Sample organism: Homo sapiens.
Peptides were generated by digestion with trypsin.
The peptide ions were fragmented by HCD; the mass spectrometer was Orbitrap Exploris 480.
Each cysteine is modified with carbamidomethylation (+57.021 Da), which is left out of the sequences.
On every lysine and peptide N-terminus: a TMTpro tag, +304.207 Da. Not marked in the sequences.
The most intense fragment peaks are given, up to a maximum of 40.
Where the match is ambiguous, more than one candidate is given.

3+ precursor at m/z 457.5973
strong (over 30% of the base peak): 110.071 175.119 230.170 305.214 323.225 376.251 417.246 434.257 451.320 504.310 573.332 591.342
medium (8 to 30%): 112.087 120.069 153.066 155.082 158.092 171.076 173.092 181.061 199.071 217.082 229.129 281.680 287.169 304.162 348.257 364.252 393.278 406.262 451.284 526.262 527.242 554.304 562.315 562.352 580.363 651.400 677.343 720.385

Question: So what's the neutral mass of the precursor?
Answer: Multiplying (m/z − 1.00728) by 3 gives a neutral mass of 1369.770 Da.

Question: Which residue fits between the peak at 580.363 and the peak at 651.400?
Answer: The residue matching the gap of 71.037 is alanine (A), residue mass 71.037.

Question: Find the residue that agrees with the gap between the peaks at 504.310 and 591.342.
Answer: The residue matching the gap of 87.032 is serine (S), residue mass 87.032.

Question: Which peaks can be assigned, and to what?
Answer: y1 +K = 451.32; y2 +E = 580.36; y3 +A = 651.40; b1 +A = 376.25; b2 +Q = 504.31; b3 +S = 591.34; b4 +E = 720.39; y2-H2O = 562.35; y2-H2O^2+ = 281.68; b3-H2O = 573.33; a1 = 348.26; tag ion = 305.21

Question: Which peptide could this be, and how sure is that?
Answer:
1. AQSEAEK	almost certain, 99%

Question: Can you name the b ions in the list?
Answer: b1, b2, b3 and b4.